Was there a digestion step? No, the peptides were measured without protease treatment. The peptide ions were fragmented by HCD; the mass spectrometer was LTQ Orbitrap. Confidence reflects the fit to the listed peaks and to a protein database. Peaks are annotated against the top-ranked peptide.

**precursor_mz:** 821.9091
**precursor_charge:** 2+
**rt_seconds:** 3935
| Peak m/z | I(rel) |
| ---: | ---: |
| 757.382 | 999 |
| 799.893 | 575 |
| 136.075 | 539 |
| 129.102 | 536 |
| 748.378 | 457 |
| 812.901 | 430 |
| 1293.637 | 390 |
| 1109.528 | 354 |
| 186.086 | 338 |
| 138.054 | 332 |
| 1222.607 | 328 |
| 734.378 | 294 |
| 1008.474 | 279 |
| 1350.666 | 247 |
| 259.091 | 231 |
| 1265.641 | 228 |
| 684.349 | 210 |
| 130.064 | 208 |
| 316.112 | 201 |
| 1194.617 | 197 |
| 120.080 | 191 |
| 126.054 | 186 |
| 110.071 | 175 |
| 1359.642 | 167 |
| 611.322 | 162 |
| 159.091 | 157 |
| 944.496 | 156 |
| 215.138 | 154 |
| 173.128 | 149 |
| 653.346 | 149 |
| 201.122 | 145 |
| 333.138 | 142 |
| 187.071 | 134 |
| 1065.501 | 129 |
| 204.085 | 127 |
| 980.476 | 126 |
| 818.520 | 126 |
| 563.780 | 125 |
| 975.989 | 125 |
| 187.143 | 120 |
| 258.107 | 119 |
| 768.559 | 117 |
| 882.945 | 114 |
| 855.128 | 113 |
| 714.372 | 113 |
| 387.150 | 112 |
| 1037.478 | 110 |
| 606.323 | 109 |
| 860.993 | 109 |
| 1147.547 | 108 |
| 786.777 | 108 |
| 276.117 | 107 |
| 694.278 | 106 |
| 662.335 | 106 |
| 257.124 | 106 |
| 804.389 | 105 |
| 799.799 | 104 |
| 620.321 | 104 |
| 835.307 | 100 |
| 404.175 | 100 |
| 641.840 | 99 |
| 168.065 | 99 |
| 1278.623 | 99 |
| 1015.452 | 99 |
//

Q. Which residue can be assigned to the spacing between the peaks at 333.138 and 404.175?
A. Observed 71.037, residue mass 71.037, matched to alanine (A).

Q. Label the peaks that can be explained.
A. 757.38 is y12-H2O^2+; 748.38 is b12^2+; 812.90 is prec-H2O^2+; 1293.64 is b10-NH3; 1109.53 is b8-NH3; 186.09 is internal-GQ; 1222.61 is b9-NH3; 1008.47 is b7-NH3; 1350.67 is b11-NH3; 259.09 is y2-NH3; 684.35 is b11^2+; 316.11 is y3-NH3; 159.09 is imm. W; 215.14 is internal-TL; 653.35 is b5; 333.14 is y3; 563.78 is b8^2+; 187.14 is internal-TL-CO; 258.11 is y2-H2O; 387.15 is y4-NH3; 276.12 is y2; 257.12 is internal-AGQ; 804.39 is y7; 620.32 is b9^2+; 404.18 is y4

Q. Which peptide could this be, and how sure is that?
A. (pyro)-QQTRRWWTLAGQE
Match probability: 99%

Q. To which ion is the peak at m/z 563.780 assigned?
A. At m/z 563.780 the ion is b8^2+, which denotes the first 8 residues (QQTRRWWT), charge 2+.